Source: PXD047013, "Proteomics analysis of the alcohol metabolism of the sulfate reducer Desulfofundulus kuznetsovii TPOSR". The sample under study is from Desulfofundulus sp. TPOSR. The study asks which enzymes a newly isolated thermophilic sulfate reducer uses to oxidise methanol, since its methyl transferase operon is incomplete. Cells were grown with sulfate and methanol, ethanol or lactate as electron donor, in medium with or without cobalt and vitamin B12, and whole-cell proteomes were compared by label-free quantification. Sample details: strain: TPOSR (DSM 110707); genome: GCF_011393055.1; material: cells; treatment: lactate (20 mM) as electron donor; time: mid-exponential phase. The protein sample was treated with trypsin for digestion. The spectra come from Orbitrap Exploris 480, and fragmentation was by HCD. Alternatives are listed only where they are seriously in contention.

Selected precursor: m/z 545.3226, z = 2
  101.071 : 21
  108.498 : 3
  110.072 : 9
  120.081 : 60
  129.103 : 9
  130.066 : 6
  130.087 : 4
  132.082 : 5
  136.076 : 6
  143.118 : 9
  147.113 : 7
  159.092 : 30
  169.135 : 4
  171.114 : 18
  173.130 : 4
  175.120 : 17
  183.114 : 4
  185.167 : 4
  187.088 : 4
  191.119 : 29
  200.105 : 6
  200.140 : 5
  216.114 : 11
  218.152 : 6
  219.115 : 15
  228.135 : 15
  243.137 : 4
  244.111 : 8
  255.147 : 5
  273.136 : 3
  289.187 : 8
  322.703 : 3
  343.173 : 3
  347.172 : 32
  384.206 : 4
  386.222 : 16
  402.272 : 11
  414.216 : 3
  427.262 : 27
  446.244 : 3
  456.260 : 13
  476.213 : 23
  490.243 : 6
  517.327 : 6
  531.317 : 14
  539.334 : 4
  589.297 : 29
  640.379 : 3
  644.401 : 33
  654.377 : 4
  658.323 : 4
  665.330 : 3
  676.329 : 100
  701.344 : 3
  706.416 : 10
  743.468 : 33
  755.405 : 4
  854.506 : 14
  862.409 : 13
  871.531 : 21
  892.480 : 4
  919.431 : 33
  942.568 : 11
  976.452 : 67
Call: FAQVIELAAK (prob. 99%)
Modifications: none
Formula: C51H84N12O14
Error: +7.0 ppm
Matched intensity: 41%
Backbone bonds with an ion: 9 of 9
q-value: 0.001
Neutral mass: 1088.631 Da
Termini: one end was not made by the enzyme
Residues whose order the peaks leave open: none
Annotation: y1+ = 147.113; y2+ = 218.152; y3+ = 289.187; y4+ = 402.272; y5+ = 531.317; y6+ = 644.401; y6++ = 322.703; y7+ = 743.468; y8+ = 871.531; y9+ = 942.568; b2+ = 219.115; b3+ = 347.172; b4+ = 446.244; y1-H2O+ = 129.103; y1-NH3+ = 130.087; y2-H2O+ = 200.140; y8-NH3+ = 854.506; y8-H2O++ = 427.262; a2+ = 191.119; imm(Q) = 101.071; imm(F) = 120.081